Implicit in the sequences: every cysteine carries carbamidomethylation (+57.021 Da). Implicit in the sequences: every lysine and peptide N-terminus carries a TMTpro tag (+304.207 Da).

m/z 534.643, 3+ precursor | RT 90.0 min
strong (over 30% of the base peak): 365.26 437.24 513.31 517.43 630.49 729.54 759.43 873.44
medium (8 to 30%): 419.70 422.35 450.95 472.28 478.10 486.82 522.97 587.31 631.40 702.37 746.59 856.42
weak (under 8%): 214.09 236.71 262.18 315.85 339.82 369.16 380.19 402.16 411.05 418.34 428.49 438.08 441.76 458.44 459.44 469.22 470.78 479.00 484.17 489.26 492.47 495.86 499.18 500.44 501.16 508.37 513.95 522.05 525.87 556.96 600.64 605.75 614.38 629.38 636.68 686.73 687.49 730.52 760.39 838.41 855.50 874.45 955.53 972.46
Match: LVIVNGDDPLSR (confidence 0.99)
Modified residues: only the fixed ones | Elemental formula: C64[13C]7H121N17[15N]2O22 | Monoisotopic mass: 1600.9109 Da | Share of listed intensity explained: 61% | Bonds covered: 10 of 11 | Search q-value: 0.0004 | Measured neutral mass: 1600.907 Da | Order taken from the database: S11-R12
Fragment assignments:
262.18: y2
365.26: b4++
380.19: y7++
418.34: b1
422.35: b5++
437.24: y8++
450.95: b6++
472.28: y4
486.82: y9++
508.37: b7++
517.43: b2
587.31: y5
614.38: b9++
630.49: b3
631.40: b3 isotope
702.37: y6
729.54: b4
730.52: b4 isotope
759.43: y7
760.39: y7 isotope
856.42: y8-NH3
873.44: y8
874.45: y8 isotope
972.46: y9

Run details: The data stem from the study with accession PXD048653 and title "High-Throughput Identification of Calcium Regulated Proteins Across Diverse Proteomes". The sample comes from Homo sapiens. Sample details: strain: HEK293T; material: cell lysate, soluble fraction after heating; treatment: thermal gradient 42-62 °C (PISA); fraction: 3. Digestion was done with trypsin. Mass spectrometer Orbitrap Eclipse, fragmentation CID. Fragment masses are of low resolution, good to about 0.5 m/z.